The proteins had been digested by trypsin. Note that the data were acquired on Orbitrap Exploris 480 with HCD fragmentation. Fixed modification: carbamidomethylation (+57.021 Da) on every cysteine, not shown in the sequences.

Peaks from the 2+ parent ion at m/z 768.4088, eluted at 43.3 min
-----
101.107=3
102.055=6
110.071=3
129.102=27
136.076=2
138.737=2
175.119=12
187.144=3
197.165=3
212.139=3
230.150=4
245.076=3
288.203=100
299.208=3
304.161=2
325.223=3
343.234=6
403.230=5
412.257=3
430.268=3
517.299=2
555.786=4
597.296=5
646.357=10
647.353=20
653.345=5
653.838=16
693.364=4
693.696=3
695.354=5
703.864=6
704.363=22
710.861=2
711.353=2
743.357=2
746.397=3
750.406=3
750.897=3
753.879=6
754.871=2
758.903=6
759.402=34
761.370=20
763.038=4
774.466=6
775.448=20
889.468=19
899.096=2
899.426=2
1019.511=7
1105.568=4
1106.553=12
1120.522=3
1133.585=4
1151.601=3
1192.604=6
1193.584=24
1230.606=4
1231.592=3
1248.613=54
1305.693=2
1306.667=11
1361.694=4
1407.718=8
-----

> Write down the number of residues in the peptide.
Residues: 13.

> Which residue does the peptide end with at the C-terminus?
It is arginine (R).

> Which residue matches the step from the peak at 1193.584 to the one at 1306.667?
They sit 113.083 apart, and that matches leucine or isoleucine (L/I) (residue mass 113.084).

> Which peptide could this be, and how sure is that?
KTISSEDKPFN[+0.9840]LR
P(correct): 99%

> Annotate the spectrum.
- y2, 288.203
- b11, 1248.613
- prec-18^2, 759.402
- y10, 1193.584
- y12^2, 704.363
- y6, 775.448
- b7, 761.370
- y5, 647.353
- b8, 889.468
- y11^2, 653.838
- y1, 175.119
- y9, 1106.553
- y11, 1306.667
- y12, 1407.718
- y8, 1019.511
- E immonium, 102.055
- b3, 343.234
- y3, 403.230
- y10^2, 597.296
- y12-18^2, 695.354
- b11-18, 1230.606
- b2, 230.150
- b10, 1133.585
- b12, 1361.694
- b4, 430.268
- b2-18, 212.139
- a1, 101.107
- b4-18, 412.257
- b3-18, 325.223
- internal ED, 245.076
- b11-17, 1231.592
- b7-18, 743.357
- b5, 517.299

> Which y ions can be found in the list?
y1, y2, y3, y5, y6, y8, y9, y10, y11 and y12.

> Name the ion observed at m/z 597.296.
Peak at m/z 597.296, assigned y10^2: the last 10 residues (SSEDKPFNLR), charge 2+.

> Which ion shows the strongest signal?
Assignment for m/z 288.203: y2, i.e. the last 2 residues (LR), charge 1+.